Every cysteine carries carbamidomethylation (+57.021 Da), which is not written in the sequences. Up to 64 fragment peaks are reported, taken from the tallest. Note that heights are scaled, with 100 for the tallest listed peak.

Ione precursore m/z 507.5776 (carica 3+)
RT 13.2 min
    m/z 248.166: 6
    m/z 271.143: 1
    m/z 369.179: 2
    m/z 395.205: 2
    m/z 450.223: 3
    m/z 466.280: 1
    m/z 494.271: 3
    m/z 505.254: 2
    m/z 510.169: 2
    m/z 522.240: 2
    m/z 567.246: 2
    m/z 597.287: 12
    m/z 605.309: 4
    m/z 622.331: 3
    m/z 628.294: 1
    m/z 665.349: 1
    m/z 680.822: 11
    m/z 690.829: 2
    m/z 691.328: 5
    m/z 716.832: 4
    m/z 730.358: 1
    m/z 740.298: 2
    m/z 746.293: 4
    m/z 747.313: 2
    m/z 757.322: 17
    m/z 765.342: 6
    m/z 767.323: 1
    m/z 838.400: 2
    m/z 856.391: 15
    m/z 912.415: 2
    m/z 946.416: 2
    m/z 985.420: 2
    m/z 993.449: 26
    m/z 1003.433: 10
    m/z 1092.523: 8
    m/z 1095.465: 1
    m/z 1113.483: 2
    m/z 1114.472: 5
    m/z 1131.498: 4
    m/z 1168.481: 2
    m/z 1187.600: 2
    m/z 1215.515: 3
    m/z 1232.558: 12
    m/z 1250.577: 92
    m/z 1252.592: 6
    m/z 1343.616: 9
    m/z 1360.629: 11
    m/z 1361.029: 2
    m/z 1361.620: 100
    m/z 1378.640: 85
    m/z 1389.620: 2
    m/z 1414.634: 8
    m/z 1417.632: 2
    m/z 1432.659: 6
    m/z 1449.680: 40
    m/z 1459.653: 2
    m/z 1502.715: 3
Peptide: AAQGTVHVCFSDTK
Confidence: very strong, 99%
Explained intensity: 80%; Specificity: one end was not made by the enzyme; Order not shown by the fragments: G4-T5, S11-K14
Fragment matches:
- y4, 450.223
- y5, 597.287
- y6, 757.322
- y7, 856.391
- y8, 993.449
- y9, 1092.523
- y11, 1250.577
- y12, 1378.640
- y13, 1449.680
- b3, 271.143
- b7, 665.349
- y6-17, 740.298
- y11-18, 1232.558
- y12-18, 1360.629
- y12-17, 1361.620
- y12-18^2, 680.822
- y13-17, 1432.659
- y13-17^2, 716.832
- internal GTVH, 395.205
- internal CFSD, 510.169

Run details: Species sampled: Phytophthora nicotianae. Sample details: material: zoospore cell body membrane fraction; time: zoospore stage; medium: V8 liquid medium, then 2% water agar for 7 days, zoospores released in water; extract: membrane-enriched (Mem-PER), SDS-PAGE gel band in-gel tryptic digest. Enzyme: trypsin. The peptides were measured on timsTOF Pro.